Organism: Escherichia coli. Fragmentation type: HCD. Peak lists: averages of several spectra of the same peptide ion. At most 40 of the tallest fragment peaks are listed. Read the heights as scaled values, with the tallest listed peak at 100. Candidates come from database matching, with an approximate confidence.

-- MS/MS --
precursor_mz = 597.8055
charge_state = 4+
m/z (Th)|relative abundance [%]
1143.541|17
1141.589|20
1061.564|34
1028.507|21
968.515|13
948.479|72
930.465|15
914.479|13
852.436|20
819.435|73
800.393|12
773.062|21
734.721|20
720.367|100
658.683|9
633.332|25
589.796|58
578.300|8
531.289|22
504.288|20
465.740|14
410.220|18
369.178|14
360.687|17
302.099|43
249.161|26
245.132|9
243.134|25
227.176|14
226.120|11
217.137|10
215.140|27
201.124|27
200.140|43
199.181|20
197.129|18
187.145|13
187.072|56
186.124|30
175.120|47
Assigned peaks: y6 = 720.367, y7 = 819.435, y8 = 948.479, b2 = 187.072, y1 = 175.120, b3 = 302.099, y9 = 1061.564, int. TL = 215.140, y5 = 633.332, int. LE = 243.134, y9^2+ = 531.289, y20^3+ = 773.062, y4 = 504.288, int. LL-28 = 199.181, y19^3+ = 734.721, int. TL-18 = 197.129, y7^2+ = 410.220, y6^2+ = 360.687, y8-18 = 930.465, y8-18^2+ = 465.740, int. LL = 227.176, y16-18^2+ = 914.479, int. TL-28 = 187.145, y17^3+ = 658.683, y15^3+ = 578.300
Possible identities:
#1 ADDIQIRDADTLLEVSENSKR (high, 99%)
Modified residues: none
Intensity explained: 69%
Backbone bonds with an ion: 12 of 20
Stretches of unproven order: Q5-I6, R7-L12, N18-K20